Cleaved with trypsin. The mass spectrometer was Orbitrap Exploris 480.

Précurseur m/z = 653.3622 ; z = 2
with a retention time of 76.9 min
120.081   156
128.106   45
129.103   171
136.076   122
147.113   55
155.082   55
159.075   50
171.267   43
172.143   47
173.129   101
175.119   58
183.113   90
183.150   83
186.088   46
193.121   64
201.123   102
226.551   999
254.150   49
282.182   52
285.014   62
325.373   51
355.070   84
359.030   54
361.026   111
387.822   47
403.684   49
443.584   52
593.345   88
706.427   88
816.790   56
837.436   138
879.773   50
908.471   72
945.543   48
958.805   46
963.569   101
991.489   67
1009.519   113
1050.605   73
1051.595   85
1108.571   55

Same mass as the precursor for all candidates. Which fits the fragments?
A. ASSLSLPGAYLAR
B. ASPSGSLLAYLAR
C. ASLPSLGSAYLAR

The answer is B. Matching b and y ions: 3 for A, 6 for B and 3 for C.

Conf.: secure, 99%
Matched peaks: 136.076 is immonium Y, 963.569 is y9, 706.427 is y6, 593.345 is y5, 1050.605 is y10, 175.119 is y1, 159.075 is b2, 945.543 is y9-H2O